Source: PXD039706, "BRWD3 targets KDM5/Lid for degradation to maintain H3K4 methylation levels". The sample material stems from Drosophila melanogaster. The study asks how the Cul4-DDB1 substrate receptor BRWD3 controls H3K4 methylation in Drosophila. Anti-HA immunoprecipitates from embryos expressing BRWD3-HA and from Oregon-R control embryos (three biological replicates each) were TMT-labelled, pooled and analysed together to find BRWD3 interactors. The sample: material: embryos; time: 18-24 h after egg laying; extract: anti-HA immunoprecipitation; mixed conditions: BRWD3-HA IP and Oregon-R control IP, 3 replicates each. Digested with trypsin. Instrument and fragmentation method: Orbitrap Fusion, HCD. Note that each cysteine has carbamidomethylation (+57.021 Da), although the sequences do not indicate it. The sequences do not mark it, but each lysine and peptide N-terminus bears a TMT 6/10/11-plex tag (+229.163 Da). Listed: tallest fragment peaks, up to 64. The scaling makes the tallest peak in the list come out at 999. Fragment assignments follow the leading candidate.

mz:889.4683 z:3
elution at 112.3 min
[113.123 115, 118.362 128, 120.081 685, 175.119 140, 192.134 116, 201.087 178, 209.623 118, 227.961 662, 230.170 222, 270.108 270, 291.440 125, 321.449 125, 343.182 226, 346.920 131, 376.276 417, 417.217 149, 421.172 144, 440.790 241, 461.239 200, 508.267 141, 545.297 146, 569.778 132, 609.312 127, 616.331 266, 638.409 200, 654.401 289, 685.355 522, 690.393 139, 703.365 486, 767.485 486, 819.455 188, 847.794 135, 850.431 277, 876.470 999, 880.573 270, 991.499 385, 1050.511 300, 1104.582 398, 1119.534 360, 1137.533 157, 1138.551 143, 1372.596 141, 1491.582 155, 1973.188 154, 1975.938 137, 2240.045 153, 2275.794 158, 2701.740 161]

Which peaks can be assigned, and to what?
175.12 is y1 +R; 508.27 is y3 +WF; 609.31 is y4 +T; 819.46 is y6 +PI; 876.47 is y7 +G; 991.50 is y8 +D; 1104.58 is y9 +I; 545.30 is b3 +SPM; 616.33 is b4 +A; 703.37 is b5 +S; 850.43 is b6 +F; 1050.51 is b8 +AE; 1137.53 is b9 +S; 685.36 is b5-18; 1119.53 is b9-18; 201.09 is internal-AE; 270.11 is internal-DGP; 120.08 is immonium F; 230.17 is intact tag

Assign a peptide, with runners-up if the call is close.
SPMASFAESVLNVIDGPITWFR - confident

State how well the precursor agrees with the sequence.
Theory gives m/z 889.4665; the error is then +2.0 ppm.